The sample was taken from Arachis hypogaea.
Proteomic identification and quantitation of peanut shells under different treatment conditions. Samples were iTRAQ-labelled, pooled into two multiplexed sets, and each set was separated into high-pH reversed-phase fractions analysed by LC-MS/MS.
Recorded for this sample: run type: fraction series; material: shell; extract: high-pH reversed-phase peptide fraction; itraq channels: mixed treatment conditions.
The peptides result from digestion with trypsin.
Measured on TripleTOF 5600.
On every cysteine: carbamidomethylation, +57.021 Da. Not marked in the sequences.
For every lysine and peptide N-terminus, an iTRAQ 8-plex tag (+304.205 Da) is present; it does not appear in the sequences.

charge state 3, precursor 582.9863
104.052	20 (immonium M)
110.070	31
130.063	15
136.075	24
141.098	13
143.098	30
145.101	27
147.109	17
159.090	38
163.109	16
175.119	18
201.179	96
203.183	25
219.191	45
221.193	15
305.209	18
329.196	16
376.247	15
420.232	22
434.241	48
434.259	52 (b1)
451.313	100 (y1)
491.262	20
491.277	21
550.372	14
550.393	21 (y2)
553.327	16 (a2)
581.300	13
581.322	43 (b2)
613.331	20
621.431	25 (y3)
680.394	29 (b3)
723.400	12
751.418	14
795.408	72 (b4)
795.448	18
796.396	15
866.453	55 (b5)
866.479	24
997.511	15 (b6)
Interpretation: EFVDAMEAVK
Match probability: 99%
Modified residues: only the fixed ones | Formula: C64[13C]14H127N17[15N]2O23S | Precursor mass error: -6.4 ppm | Cleavages seen: 9 of 9 | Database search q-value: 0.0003 | Precursor neutral mass: 1745.937 Da | Stretches of unproven order: none